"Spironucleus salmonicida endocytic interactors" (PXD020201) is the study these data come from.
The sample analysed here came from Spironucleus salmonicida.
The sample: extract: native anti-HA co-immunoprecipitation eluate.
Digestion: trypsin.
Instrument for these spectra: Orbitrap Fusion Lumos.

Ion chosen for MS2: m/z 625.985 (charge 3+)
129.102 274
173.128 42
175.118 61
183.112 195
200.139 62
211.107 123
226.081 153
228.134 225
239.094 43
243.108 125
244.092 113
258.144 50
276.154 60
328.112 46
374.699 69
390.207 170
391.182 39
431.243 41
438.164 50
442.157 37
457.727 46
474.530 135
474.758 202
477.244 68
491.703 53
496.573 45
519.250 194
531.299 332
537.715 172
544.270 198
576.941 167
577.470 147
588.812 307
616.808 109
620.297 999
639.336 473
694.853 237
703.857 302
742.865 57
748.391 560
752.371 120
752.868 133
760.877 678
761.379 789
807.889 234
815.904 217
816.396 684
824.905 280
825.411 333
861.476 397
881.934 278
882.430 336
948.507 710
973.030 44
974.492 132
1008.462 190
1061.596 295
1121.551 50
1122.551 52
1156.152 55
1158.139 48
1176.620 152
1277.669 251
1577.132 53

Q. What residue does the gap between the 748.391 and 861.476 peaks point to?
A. Gap: 113.085 | Match: leucine or isoleucine (L/I) | Residue mass: 113.084

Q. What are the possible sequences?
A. LNQNETDLSLKTEQSR - 0.99

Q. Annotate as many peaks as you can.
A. 175.12 [y1]; 200.14 [a2]; 211.11 [b2-17]; 226.08 [internal NE-18]; 228.13 [b2]; 243.11 [internal NQ]; 244.09 [internal NE]; 374.70 [y6^2]; 390.21 [y3]; 431.24 [y7^2]; 474.76 [y8^2]; 519.25 [y4]; 531.30 [y9^2]; 588.81 [y10^2]; 620.30 [y5]; 639.34 [y11^2]; 694.85 [y12-18^2]; 703.86 [y12^2]; 748.39 [y6]; 752.37 [y13-17^2]; 752.87 [y13-17^2 iso1]; 760.88 [y13^2]; 761.38 [y13^2 iso1]; 815.90 [y14-18^2]; 816.40 [y14-17^2]; 824.91 [y14^2]; 825.41 [y14^2 iso1]; 861.48 [y7]; 881.93 [y15^2]; 882.43 [y15^2 iso1]; 948.51 [y8]; 1061.60 [y9]; 1176.62 [y10]; 1277.67 [y11]

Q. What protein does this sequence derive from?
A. Uncharacterized protein (SS50377_18315, V6LMQ9), residues 526 to 541.